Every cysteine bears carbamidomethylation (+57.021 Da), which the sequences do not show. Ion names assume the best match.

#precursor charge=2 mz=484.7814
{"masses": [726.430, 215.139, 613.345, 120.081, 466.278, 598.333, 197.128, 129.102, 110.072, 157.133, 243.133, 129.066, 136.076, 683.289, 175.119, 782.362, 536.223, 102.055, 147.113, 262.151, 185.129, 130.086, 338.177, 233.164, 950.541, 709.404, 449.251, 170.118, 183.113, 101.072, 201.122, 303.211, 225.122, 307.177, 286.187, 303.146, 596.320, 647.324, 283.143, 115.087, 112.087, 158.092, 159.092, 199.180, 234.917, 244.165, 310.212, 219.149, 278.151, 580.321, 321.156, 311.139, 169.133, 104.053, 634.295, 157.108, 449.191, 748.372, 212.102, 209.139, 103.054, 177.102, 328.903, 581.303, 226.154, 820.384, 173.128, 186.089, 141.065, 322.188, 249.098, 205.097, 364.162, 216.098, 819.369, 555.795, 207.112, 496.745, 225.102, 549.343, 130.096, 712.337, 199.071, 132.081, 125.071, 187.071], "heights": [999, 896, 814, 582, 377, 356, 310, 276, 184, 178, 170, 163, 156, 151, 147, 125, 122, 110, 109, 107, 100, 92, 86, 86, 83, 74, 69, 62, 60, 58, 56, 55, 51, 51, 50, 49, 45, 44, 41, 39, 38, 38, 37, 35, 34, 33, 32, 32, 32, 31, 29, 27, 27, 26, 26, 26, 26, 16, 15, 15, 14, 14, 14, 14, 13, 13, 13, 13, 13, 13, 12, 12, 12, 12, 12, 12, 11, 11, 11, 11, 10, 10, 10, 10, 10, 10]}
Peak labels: 147.113 = y1, 303.211 = y2, 466.278 = y3, 613.345 = y4, 307.177 = y4++, 726.430 = y5, 243.133 = b2, 129.102 = y1-H2O, 130.086 = y1-NH3, 286.187 = y2-NH3, 449.251 = y3-NH3, 596.320 = y4-NH3, 709.404 = y5-NH3, 225.122 = b2-H2O, 102.055 = a1, 215.139 = a2, 283.143 = internal-FY-CO, 311.139 = internal-FY, 580.321 = internal-LFYR, 112.087 = R-NH3 immonium, 120.081 = F immonium, 136.076 = Y immonium
Leading candidate: EILFYRK (0.99)
Molecular formula: C47H73N11O11
Mass error: -0.9 ppm
Explained intensity: 60%
Bond coverage: 5 of 6
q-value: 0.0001
Taxon: Homo sapiens
Observed mass: 967.548 Da

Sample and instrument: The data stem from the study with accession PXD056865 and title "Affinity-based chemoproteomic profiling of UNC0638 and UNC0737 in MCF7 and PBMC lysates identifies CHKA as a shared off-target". The biological material was derived from Homo sapiens. Sample details: strain: MCF7; material: whole cell lysate; extract: affinity pull-down on immobilised UNC0965 (biotinylated UNC0638). Protease for the digest: trypsin. MS instrument: Q Exactive. The peak lists were processed by MaxQuant, which moves fragments of known charge to their 1+ m/z.